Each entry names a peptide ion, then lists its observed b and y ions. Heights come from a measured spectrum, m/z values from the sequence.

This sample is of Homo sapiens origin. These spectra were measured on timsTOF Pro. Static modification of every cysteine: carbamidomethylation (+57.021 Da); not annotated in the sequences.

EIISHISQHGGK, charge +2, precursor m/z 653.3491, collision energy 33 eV
613.305/100% = y6
356.218/54% = b3
398.215/54% = y4
780.425/54% = b7
863.448/53% = y8
950.480/50% = y9
726.389/48% = y7
261.156/44% = y3
693.393/38% = b6
443.250/34% = b4
526.273/34% = y5
580.309/34% = b5
243.134/22% = b2
1045.542/20% = b9
1063.564/8% = y10

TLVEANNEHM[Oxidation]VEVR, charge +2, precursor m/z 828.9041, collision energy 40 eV
786.393/100% = y6
1254.578/60% = b11
215.139/59% = b2
314.207/54% = b3
649.334/49% = y5
403.230/43% = y3
742.373/43% = b7
443.250/41% = b4
1343.601/37% = y11
502.298/32% = y4
915.435/25% = y7
1143.521/8% = y9

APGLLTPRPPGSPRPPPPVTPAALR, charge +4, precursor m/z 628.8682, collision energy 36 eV
226.119/100% = b3
558.332/90% = y11^2
527.330/89% = y5
430.277/74% = y4
805.462/71% = y16^2
461.279/62% = y9^2
1087.631/61% = y21^2
412.753/57% = y8^2
339.203/56% = b4
853.989/56% = y17^2
1115.657/54% = y11
621.354/50% = b13^2
628.378/48% = y6
1057.615/48% = b11
1077.613/48% = b22^2
844.983/46% = b17^2
1018.604/45% = y10
727.446/43% = y7
452.287/40% = b5
756.936/39% = y15^2
824.499/32% = y8
359.240/23% = y3
684.909/22% = y13^2
728.425/22% = y14^2
921.552/22% = y9
553.334/18% = b6
509.806/11% = y10^2

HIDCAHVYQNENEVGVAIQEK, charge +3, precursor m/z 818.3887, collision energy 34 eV
404.214/100% = y3
417.190/99% = b7^2
805.836/89% = b13^2
729.365/72% = y13^2
1025.476/72% = b18^2
744.425/67% = y7
562.751/61% = b9^2
1089.505/59% = b19^2
597.245/57% = b5
366.177/56% = b3
1154.027/50% = b20^2
687.404/46% = y6
734.304/45% = b6
972.536/43% = y9
619.772/42% = b10^2
741.315/42% = b12^2
843.493/39% = y8
517.298/36% = y4
1044.494/36% = y18^2
883.881/34% = b15^2
996.436/28% = b8
588.335/26% = y5
1124.494/25% = b9
498.721/24% = b8^2
833.372/24% = b7
1158.550/23% = y20^2
1329.664/23% = y12
367.656/22% = b6^2
1102.008/10% = y19^2
855.370/9% = b14^2
1457.723/9% = y13

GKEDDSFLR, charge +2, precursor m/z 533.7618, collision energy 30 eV
881.400/100% = y7
522.303/80% = y4
637.330/79% = y5
315.166/51% = b3
752.357/45% = y6
545.220/35% = b5
288.203/30% = y2
430.193/26% = b4

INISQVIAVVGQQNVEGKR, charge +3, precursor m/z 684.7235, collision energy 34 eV
699.397/100% = y13^2
508.268/69% = y9^2
607.336/67% = y11^2
748.931/67% = y14^2
970.040/62% = y18^2
642.855/58% = y12^2
1114.596/53% = y10
702.389/52% = y6
856.476/52% = y16^2
557.802/48% = y10^2
655.377/45% = b6
830.448/43% = y7
228.134/37% = b2
341.218/35% = b3
489.278/35% = y4
1284.702/33% = y12
812.960/33% = y15^2
913.018/33% = y17^2
588.346/32% = y5
1015.528/31% = y9
839.499/27% = b8
556.309/25% = b5
938.567/14% = b9
428.250/14% = b4
1213.665/13% = y11
958.506/7% = y8
1397.786/6% = y13
360.235/6% = y3

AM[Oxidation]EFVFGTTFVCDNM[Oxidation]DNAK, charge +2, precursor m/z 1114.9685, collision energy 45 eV
495.191/100% = b4
594.259/60% = b5
594.255/58% = y5
741.328/44% = b6
1082.424/41% = y9
332.193/35% = y3
218.150/30% = y2
447.220/28% = y4
708.298/26% = y6
983.356/26% = y8
348.122/25% = b3
823.325/25% = y7
1147.513/23% = b10
1000.444/21% = b9
1488.609/19% = y13
1246.581/14% = b11
1229.493/14% = y10
1635.678/11% = y14
798.349/11% = b7
899.397/11% = b8
1431.588/6% = y12
1635.682/6% = b14
1330.540/5% = y11